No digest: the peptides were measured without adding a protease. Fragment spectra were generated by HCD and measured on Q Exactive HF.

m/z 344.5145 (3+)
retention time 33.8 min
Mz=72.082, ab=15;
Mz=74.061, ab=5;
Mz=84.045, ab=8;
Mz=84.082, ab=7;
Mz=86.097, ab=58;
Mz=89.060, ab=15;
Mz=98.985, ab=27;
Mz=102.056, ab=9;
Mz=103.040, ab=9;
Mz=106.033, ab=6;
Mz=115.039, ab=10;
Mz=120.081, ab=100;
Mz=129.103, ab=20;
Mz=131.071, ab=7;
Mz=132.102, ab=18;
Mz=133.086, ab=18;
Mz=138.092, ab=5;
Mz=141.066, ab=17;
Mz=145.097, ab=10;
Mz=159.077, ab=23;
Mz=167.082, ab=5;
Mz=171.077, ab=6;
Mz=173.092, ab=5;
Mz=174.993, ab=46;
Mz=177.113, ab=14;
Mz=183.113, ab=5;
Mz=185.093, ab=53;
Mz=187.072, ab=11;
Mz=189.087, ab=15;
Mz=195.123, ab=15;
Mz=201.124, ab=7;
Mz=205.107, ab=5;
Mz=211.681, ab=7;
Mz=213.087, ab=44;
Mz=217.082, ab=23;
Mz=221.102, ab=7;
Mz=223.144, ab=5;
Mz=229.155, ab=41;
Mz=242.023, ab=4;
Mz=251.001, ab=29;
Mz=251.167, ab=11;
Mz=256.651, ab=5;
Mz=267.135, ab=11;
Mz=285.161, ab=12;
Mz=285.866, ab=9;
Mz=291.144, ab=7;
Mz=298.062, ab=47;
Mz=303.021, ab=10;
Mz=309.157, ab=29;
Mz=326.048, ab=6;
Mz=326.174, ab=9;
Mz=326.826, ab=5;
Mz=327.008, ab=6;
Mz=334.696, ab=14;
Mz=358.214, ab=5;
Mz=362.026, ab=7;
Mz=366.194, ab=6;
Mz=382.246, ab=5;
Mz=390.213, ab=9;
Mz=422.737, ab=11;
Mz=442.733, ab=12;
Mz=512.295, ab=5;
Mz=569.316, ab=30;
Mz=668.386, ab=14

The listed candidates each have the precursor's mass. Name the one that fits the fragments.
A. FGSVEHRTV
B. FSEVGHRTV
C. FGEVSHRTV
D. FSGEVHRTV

Candidate B.

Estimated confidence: 0.99
Explained peaks: 512.295 -> y4, 256.651 -> y4^2, 569.316 -> y5, 285.161 -> y5^2, 668.386 -> y6, 334.696 -> y6^2, 442.733 -> y8^2, 201.124 -> y2-18, 390.213 -> y7-18^2, 72.082 -> Imm-V, 74.061 -> Imm-T, 84.045 -> Imm-E-18, 102.056 -> Imm-E, 120.081 -> Imm-F